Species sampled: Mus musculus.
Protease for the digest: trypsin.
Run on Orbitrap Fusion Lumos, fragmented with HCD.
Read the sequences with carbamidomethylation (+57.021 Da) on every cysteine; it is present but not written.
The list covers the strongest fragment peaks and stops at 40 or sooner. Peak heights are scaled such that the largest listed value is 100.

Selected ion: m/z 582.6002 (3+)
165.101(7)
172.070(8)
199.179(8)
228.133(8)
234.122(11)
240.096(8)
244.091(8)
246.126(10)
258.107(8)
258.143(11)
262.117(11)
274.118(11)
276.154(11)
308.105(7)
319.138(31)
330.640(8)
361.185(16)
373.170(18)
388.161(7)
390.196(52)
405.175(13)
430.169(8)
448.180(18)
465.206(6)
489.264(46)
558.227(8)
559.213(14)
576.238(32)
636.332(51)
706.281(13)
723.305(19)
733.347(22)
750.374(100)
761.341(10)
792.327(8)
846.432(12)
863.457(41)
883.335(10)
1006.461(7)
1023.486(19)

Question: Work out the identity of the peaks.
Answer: 172.07 b2; 228.13 int(IN); 234.12 int(NF-CO); 240.10 int(EQ-H2O); 244.09 int(NE); 258.11 int(EQ); 258.14 y2-H2O; 262.12 int(NF); 276.15 y2; 308.11 int(FC); 319.14 b3; 361.19 int(NFV); 373.17 y3-NH3; 388.16 int(CIN); 390.20 y3; 405.18 int(FEQ); 430.17 b4-H2O; 448.18 b4; 489.26 y4; 558.23 b5-H2O; 559.21 b5-NH3; 576.24 b5; 636.33 y5; 706.28 b6-NH3; 723.31 b6; 733.35 y6-NH3; 750.37 y6; 846.43 y7-NH3; 863.46 y7; 883.34 b7; 1006.46 y8-NH3; 1023.49 y8

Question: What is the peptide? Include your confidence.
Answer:
1) NGFEQFCINFVNEK: 99%

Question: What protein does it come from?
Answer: Unconventional myosin-If (Myo1f, P70248), residues 396 to 409; number of other genes with the same peptide: 1.

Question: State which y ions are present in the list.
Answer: y2, y3, y4, y5, y6, y7 and y8.

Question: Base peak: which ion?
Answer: m/z 750.374 is identified as y6, representing the last 6 residues (NFVNEK), charge 1+.